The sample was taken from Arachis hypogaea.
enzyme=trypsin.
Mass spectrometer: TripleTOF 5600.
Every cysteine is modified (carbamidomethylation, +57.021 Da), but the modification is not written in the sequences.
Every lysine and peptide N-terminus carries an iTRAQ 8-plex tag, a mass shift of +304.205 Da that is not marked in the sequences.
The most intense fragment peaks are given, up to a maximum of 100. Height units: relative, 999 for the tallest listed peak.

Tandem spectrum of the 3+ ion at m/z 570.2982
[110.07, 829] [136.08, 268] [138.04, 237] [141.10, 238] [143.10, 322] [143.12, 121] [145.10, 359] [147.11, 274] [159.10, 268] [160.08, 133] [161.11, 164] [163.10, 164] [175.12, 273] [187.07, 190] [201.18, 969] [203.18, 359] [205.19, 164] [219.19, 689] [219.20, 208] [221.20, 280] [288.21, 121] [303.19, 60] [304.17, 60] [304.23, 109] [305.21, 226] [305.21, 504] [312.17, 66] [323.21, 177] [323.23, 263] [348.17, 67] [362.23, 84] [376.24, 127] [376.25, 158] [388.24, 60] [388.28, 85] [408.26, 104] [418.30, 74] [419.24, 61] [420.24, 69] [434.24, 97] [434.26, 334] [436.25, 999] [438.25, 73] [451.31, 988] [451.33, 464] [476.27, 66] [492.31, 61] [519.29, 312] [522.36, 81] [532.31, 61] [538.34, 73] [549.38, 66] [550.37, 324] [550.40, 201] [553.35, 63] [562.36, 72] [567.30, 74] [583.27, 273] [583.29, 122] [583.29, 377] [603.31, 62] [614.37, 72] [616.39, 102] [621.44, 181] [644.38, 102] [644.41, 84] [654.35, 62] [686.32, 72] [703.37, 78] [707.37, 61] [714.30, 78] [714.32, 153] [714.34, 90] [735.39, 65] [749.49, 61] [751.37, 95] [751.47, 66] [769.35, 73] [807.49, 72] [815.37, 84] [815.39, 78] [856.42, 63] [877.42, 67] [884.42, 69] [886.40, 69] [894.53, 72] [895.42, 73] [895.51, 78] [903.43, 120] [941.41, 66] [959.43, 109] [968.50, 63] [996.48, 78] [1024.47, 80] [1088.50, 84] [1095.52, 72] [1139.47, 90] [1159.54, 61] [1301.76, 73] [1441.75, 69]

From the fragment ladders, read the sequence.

The precursor has m/z 570.2982 and charge 3+, which gives a neutral mass of 1707.873 Da.

y ions read from the C-terminal end; the starting point is water plus a proton (19.018):
y1 451.31: +432.29 = K(+304.21)
y2 550.40: +99.09 = V
y 807.49: +257.09 = a gap that fits C(+57.02) + P, or E + Q (order open)
y 894.53: +87.04 = S
Last y ion to MH+: 814.35 = a gap, not read here

Starting from a proton (1.007), the b series reads from the N-terminus:
b1 436.25: +435.24 = M with the terminal +304.21
b2 583.29: +147.04 = M(+15.99)
b3 714.32: +131.03 = M
b4 815.37: +101.05 = T
b6 959.43: +144.06 = a gap that fits G + S (order open)

Between the cleavages of b 959.43 and y 807.49, by the precursor mass: 57.03 = G
Between the cleavages of b 959.43 and y 550.40, by the precursor mass: 200.06 = a gap, not read here

Partial sequence: MM(ox)MTSG[200.06 Da]VK.

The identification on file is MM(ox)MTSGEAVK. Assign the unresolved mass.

The gap of 200.06 is EA, calculated 200.080.
The peptide's calculated mass is 1707.882 Da.

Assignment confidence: 95%
Matched peaks: intact tag at 305.21, a1 at 408.26, b1 at 436.25, y1 at 451.31, b2-CH4SO at 519.29, y2 at 550.40, b2 at 583.29, a3 at 686.32, b3 at 714.32, b4-CH4SO at 751.37, y5 at 807.49, b4 at 815.37, y6 at 894.53, b6-H2O at 941.41, b6 at 959.43, b7-CH4SO at 1024.47